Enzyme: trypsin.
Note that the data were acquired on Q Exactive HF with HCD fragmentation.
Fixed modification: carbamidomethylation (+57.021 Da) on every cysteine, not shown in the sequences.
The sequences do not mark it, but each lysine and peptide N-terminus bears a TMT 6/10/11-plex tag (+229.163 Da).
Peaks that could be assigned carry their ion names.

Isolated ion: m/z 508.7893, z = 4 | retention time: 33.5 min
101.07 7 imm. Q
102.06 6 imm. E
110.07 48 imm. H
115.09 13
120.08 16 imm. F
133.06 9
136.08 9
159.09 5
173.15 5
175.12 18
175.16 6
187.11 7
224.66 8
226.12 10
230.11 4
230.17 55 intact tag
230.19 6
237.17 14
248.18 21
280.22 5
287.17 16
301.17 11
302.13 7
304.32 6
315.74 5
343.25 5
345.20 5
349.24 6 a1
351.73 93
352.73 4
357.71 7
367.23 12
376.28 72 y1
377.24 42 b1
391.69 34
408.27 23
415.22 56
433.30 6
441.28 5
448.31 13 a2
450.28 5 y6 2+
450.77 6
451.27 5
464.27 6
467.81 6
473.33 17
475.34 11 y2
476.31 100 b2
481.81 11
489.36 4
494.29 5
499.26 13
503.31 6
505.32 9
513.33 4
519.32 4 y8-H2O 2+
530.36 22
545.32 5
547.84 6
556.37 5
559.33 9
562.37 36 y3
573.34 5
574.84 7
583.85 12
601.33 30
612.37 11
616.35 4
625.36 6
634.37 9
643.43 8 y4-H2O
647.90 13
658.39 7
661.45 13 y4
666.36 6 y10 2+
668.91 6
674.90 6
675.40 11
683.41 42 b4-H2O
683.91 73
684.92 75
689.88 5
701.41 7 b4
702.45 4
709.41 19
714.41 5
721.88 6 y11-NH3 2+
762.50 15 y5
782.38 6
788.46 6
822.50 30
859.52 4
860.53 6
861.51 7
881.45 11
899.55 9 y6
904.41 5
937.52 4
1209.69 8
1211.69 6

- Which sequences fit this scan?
  FVPQEM(ox)GVHTVSVK
Certainty: 99%

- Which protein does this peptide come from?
  Filamin B (Flnb, A0A0G2JXT8), residues 2157 to 2170.

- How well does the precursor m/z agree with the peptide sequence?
  Since the calculated m/z is 508.7880, the error works out to +2.6 ppm.

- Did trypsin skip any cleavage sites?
  It has none.

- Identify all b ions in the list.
  b1, b2 and b4.